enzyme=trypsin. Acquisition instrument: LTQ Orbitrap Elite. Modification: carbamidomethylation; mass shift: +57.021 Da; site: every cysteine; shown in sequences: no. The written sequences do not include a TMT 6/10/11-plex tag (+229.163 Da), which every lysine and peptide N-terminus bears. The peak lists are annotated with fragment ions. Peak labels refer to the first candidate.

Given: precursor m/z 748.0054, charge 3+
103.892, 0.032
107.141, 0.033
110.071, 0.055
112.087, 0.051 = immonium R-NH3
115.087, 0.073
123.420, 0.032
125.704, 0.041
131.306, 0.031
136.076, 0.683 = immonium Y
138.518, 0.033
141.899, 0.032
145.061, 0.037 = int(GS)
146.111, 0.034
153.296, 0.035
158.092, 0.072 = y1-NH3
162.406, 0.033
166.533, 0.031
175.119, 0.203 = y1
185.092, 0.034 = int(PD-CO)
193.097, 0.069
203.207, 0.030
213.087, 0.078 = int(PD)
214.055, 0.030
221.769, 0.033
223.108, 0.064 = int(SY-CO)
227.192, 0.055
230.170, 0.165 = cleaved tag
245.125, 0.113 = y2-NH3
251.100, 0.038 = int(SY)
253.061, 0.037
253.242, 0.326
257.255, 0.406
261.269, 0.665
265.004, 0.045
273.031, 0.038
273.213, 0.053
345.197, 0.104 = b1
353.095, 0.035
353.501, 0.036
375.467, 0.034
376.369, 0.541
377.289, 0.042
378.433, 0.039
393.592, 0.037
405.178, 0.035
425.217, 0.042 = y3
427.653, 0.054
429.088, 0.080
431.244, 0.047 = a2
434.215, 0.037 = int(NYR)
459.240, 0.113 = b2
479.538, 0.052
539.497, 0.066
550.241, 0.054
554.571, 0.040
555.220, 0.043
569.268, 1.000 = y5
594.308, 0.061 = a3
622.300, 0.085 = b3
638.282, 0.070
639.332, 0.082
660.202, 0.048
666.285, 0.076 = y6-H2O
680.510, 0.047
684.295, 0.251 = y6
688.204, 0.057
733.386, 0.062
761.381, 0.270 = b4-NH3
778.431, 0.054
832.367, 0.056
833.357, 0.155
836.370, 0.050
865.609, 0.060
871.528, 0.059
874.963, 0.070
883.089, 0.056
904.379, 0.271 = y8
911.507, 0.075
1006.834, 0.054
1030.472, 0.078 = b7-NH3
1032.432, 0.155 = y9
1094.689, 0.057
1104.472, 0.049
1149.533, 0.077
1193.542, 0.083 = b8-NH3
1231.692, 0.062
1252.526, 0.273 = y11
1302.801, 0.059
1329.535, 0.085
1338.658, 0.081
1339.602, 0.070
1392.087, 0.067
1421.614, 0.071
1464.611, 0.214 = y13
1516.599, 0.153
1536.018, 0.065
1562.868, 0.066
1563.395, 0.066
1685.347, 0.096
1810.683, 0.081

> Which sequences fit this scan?
DNYRPDGYQGYN(deam)GSYSR - very strong, 99%